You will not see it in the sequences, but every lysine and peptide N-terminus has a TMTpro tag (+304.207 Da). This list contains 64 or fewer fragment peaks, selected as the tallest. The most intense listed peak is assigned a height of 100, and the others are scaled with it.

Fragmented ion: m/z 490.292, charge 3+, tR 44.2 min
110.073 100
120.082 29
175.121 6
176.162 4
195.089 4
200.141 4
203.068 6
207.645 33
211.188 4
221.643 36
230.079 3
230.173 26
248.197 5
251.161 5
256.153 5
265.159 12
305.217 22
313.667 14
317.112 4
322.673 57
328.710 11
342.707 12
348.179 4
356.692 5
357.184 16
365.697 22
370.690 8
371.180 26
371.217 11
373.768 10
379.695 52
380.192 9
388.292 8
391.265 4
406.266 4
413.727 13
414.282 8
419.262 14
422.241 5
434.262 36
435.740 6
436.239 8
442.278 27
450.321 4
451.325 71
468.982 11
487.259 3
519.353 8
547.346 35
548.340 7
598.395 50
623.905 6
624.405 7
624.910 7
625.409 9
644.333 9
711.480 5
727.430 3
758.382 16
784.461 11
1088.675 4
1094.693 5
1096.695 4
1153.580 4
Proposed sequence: HSDNLFK
How sure: 0.95
Alternatives: nothing close
Modifications: only the fixed ones
Molecular formula: C54[13C]14H107N13[15N]4O18
Backbone bonds with an ion: 6 of 6
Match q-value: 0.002
Protein match: Syndecan-2 (Sdc2, P43407)
Protein's organism: Mus musculus
Residues whose order the peaks leave open: none
Assignments:
110.073 100 immonium H
120.082 29 immonium F
175.121 6 none
176.162 4 none
195.089 4 none
200.141 4 none
203.068 6 SD internal
207.645 33 none
211.188 4 none
221.643 36 b(1)++
230.079 3 DN internal
230.173 26 none
248.197 5 none
251.161 5 none
256.153 5 b(2)-H2O++
265.159 12 b(2)++
305.217 22 tag ion
313.667 14 b(3)-H2O++
317.112 4 SDN internal
322.673 57 b(3)++
328.710 11 none
342.707 12 none
348.179 4 none
356.692 5 none
357.184 16 none
365.697 22 none
370.690 8 b(4)-H2O++
371.180 26 b(4)-NH3++
371.217 11 none
373.768 10 none
379.695 52 b(4)++
380.192 9 none
388.292 8 none
391.265 4 none
406.266 4 none
413.727 13 none
414.282 8 a(1)
419.262 14 none
422.241 5 none
434.262 36 none
435.740 6 none
436.239 8 b(5)++
442.278 27 b(1)
450.321 4 none
451.325 71 y(1)
468.982 11 none
487.259 3 none
519.353 8 none
547.346 35 none
548.340 7 none
598.395 50 y(2)
623.905 6 none
624.405 7 none
624.910 7 none
625.409 9 none
644.333 9 b(3)
711.480 5 y(3)
727.430 3 none
758.382 16 b(4)
784.461 11 none
1088.675 4 none
1094.693 5 none
1096.695 4 none
1153.580 4 none

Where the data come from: The material is from Mus musculus. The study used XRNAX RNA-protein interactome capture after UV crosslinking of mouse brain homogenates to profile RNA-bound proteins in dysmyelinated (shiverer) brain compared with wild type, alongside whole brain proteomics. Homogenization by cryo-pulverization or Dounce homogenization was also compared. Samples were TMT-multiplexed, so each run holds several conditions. Sample conditions: material: whole brain. Peptides were generated by digestion with trypsin. Fragmentation: HCD; instrument: Q Exactive HF-X.